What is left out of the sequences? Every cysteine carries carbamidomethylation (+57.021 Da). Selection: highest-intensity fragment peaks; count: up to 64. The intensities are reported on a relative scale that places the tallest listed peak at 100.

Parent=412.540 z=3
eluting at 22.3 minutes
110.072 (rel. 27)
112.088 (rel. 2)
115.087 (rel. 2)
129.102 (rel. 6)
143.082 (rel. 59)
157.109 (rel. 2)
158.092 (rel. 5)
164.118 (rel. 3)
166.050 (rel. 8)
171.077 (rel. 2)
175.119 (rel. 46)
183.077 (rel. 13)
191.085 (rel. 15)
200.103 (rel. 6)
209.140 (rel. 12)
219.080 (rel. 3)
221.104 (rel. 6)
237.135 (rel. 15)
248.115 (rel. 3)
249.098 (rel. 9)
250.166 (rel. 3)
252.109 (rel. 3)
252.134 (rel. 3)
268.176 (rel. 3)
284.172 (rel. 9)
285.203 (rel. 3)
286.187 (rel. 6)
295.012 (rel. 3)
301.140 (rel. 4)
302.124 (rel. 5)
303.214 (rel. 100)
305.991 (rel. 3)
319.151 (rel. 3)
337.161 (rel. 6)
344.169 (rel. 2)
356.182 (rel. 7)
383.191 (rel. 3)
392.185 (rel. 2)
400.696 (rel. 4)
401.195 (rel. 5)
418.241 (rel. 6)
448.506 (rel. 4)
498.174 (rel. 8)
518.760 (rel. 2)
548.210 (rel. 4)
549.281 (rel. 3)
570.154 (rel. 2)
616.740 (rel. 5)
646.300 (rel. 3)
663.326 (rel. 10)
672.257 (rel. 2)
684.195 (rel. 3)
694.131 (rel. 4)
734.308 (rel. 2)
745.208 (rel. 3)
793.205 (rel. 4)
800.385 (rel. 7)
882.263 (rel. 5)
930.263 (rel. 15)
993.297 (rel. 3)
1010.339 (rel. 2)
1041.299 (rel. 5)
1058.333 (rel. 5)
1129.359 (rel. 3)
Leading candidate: AQHVHNMDKR
Assignment confidence: confident, 99%
Calculated monoisotopic mass: 1234.5989 Da
Ion assignments:
110.072,immonium H
112.088,immonium R-NH3
157.109,y1-H2O
158.092,y1-NH3
175.119,y1
183.077,b2-NH3
200.103,b2
209.140,internal HV-CO
237.135,internal HV
252.109,internal HN
285.203,y2-H2O
286.187,y2-NH3
303.214,y2
319.151,b3-H2O
337.161,b3
344.169,b6^2
392.185,y6-NH3^2
400.696,y6^2
418.241,y3
498.174,internal HNMD
518.760,y8^2
549.281,y4
646.300,y5-NH3
663.326,y5
800.385,y6

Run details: The sample was obtained from Homo sapiens. Peptide fragmentation: HCD.